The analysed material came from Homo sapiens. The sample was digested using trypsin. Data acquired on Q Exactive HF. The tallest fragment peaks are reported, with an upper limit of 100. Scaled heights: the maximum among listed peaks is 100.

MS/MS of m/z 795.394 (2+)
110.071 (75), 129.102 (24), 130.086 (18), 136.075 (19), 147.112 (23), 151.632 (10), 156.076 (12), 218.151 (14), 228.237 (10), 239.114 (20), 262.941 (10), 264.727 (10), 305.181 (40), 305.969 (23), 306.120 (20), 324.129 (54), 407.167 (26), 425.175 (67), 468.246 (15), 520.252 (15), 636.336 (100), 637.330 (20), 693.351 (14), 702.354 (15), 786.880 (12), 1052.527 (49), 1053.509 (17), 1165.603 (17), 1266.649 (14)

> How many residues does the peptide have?
It has 15 residues.

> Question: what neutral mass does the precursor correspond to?
1588.773 Da, found by subtracting 1.00728 from the m/z and multiplying the difference by 2.

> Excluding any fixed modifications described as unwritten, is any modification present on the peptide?
Negative.

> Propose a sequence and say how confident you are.
ADHTLSSLEPAYSAK
Match confidence: 0.99

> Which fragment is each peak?
  147.11 y(1) +K
  218.15 y(2) +A
  305.18 y(3) +S
  468.25 y(4) +Y
  636.34 y(6) +PA
  1052.53 y(10)
  1165.60 y(11) +L
  1266.65 y(12) +T
  702.35 y(13)²⁺ +H
  324.13 b(3) +ADH
  425.18 b(4) +T
  129.10 y(1)-H2O
  130.09 y(1)-NH3
  693.35 y(13)-H2O²⁺
  306.12 b(3)-H2O
  407.17 b(4)-H2O
  520.25 b(5)-H2O
  786.88 precursor-NH3²⁺
  239.11 internal HT
  110.07 immonium H
  136.08 immonium Y

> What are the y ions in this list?
y1, y2, y3, y4, y6, y10, y11, y12 and y13.

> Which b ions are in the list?
b3 and b4.

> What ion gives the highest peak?
m/z 636.336 is labelled y(6), which refers to the last 6 residues (PAYSAK), charge 1+.